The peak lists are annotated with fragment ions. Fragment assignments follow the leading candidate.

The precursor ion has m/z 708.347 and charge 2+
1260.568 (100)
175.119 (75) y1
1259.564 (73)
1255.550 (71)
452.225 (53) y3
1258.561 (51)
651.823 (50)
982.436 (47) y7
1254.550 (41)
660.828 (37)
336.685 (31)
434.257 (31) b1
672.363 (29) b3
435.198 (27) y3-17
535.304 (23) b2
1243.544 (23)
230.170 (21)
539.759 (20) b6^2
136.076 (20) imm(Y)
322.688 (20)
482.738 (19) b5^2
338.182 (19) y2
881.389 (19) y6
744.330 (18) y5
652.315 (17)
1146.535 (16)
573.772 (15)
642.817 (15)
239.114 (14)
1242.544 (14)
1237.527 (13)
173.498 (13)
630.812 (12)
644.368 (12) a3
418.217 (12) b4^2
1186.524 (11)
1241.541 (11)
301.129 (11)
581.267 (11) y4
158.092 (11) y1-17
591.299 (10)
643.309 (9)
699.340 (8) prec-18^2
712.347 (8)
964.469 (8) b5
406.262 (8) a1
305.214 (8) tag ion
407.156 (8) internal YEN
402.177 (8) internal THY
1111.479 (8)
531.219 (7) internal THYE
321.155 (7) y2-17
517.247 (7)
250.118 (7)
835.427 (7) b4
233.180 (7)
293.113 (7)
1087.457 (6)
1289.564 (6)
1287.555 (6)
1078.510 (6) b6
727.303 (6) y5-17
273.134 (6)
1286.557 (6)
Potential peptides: {"[TMTpro]-ETHYENYR": "99%"}
Chemical formula: C56[13C]7H91N15[15N]2O20; Intensity explained: 41%; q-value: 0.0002; Order not fixed by the main ion series: none

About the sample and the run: The specimen is from Rattus norvegicus. Recorded for this sample: material: whole brain. The protease here was trypsin. Instrument and fragmentation method: Orbitrap Fusion, HCD.